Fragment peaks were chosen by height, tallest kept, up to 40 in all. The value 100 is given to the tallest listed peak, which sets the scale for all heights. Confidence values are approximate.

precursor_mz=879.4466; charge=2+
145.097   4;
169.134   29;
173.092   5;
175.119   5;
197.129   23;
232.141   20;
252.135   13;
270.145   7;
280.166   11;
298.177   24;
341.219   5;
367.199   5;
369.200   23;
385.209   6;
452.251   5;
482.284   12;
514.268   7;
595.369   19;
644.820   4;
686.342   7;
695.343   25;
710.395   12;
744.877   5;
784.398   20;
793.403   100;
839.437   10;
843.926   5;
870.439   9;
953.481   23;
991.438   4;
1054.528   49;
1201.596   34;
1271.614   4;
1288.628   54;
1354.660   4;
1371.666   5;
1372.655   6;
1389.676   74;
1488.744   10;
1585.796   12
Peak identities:
175.119,y1+
232.141,y2+
369.200,y3+
482.284,y4+
595.369,y5+
710.395,y6+
839.437,y7+
953.481,y8+
1054.528,y9+
1201.596,y10+
1288.628,y11+
644.820,y11++
695.343,y12++
1488.744,y13+
744.877,y13++
1585.796,y14+
793.403,y14++
843.926,y15++
173.092,b2+
270.145,b3+
1271.614,y11-NH3+
784.398,y14-H2O++
252.135,b3-H2O+
452.251,b5-H2O+
1372.655,b13-NH3+
145.097,a2+
870.439,p-H2O++
169.134,internal PV-CO
197.129,internal PV
280.166,internal TPV-H2O
298.177,internal TPV
385.209,internal PVTS
Assignment: ATPVTSFTNEDLLHGR (very high, 99%)
Mods: none | Molecular formula: C76H120N22O26 | Theoretical neutral mass: 1756.8744 Da | Precursor mass error: +2.4 ppm | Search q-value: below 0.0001 | Precursor neutral mass: 1756.879 Da

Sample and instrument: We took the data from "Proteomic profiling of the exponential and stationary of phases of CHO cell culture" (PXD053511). The analysed material came from Cricetulus griseus. Recorded for this sample: strain: CHO-K1GS (non-antibody producing); material: cell pellet; medium: CD FortiCHO with 4 mM L-glutamine; treatment: cycloheximide before harvest; dose: 100 µg/ml for 5 min; time: 96 h (exponential phase). The proteins had been digested by trypsin. Acquisition: HCD on Orbitrap Eclipse.